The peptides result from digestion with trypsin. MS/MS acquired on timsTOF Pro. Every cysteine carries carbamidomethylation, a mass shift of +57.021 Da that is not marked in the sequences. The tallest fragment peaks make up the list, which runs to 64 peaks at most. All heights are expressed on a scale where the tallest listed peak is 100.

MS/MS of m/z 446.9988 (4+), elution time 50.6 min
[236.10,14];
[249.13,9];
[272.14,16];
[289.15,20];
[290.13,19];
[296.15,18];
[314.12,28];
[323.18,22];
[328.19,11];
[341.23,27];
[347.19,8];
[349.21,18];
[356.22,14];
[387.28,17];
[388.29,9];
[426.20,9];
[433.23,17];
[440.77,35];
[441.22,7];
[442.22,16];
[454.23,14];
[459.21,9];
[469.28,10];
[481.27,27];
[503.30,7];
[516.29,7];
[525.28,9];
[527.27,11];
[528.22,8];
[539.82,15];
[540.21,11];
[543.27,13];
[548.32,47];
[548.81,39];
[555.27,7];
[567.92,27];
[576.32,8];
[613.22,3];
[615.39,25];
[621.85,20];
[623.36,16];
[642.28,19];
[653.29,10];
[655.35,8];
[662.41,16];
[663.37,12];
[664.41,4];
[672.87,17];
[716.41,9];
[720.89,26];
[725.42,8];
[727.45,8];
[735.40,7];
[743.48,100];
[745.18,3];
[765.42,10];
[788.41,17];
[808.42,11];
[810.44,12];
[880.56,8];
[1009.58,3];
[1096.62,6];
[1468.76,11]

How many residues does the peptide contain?
16 residues in total.

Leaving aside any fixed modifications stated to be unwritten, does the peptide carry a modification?
Modifications to report: none.

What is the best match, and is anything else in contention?
  VLDNTFSAGHKIDVIR | high

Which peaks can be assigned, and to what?
323.18: int(GHK)
328.19: b_3
387.28: y_3
440.77: y_7++
442.22: b_4
469.28: y_8++
525.28: b_5-H2O
543.27: b_5
548.32: y_10++
615.39: y_5
621.85: y_11++
663.37: y_12-H2O++
720.89: y_13-NH3++
743.48: y_6

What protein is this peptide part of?
Elongation factor P (efp, A5FFT9), residues 49 to 64.

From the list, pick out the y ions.
y3, y5, y6, y7, y8, y10 and y11.